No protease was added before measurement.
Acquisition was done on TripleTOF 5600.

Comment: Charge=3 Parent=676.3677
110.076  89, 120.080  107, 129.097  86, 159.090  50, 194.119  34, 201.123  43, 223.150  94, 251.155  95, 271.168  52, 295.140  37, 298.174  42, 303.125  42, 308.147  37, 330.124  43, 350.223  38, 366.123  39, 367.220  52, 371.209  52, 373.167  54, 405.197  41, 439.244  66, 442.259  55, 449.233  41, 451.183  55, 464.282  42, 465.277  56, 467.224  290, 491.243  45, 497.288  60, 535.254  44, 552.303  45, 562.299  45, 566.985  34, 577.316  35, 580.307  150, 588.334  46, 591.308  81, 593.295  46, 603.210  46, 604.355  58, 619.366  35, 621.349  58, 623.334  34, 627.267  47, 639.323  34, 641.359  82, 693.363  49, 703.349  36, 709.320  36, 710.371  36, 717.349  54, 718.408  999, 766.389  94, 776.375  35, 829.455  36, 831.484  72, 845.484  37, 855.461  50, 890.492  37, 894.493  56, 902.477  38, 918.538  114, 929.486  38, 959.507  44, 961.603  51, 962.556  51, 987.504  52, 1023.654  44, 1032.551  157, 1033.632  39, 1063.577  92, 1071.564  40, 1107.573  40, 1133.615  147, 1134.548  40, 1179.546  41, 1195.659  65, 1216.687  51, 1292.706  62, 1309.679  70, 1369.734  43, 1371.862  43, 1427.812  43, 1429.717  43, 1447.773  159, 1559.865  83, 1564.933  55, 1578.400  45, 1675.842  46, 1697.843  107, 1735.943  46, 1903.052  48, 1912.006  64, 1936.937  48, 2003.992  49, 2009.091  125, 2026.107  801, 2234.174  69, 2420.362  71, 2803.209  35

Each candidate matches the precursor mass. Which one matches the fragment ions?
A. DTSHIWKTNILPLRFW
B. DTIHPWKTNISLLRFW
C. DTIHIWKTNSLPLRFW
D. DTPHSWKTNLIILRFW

Candidate C.

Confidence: very high
Marked peaks: 120.080 = F immonium, 159.090 = W immonium, 298.174 = int(SLP), 303.125 = int(TNS), 439.244 = b7-NH3²⁺, 465.277 = int(TIHI), 467.224 = b4, 491.243 = y3-NH3, 562.299 = b5-H2O, 580.307 = b5, 621.349 = y4, 718.408 = y5, 766.389 = b6, 829.455 = b14-H2O²⁺, 831.484 = y6, 894.493 = b7, 918.538 = y7, 1032.551 = y8, 1133.615 = y9, 1179.546 = b10-NH3, 1309.679 = b11, 1447.773 = y11, 1912.006 = y15